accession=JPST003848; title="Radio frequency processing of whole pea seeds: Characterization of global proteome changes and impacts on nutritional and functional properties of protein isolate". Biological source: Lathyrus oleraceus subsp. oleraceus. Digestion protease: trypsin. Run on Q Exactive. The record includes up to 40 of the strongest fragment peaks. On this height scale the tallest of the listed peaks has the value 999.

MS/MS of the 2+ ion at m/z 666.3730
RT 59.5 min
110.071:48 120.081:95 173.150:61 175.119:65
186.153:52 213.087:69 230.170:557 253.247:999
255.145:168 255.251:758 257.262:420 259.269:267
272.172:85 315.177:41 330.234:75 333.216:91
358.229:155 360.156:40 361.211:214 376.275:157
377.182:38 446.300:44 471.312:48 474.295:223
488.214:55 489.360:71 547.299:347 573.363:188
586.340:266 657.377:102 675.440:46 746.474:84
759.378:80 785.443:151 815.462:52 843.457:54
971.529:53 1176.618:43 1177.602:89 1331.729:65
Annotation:
y1 +R: 175.119
y2 +P: 272.172
y4 +FQ: 547.299
y6 +PD: 759.378
y8 +IV: 971.529
b1 +(tmt)-M: 361.211
b2 +I: 474.295
b3 +V: 573.363
b5 +PD: 785.443
y2-NH3: 255.145
a1: 333.216
a2: 446.300
precursor: 1331.729
int PDF: 360.156
int PDFQ: 488.214
Imm-F: 120.081
intact tag: 230.170
First choice: (tmt)-MIVPDFQPR (confident)
Formula: C58[13C]4H99N14[15N]O15S
Theoretical neutral mass: 1330.7270 Da
Precursor error: +3.3 ppm
From protein: E1 ubiquitin-activating enzyme (KIW84_021777, A0A9D4YDA1)
Residues: 851-859
Protein's organism: Pisum sativum
Observed mass: 1330.731 Da
Stretches of unproven order: P4-D5, F6-Q7
Another precursor seems to contribute: (tmt)-QLDAWLK(tmt), charge 2, m/z 666.41; its peaks: y1 376.275, b2 471.312, y2 489.360, b3 586.340, b4 657.377, y3 675.440, y4 746.474, b5 843.457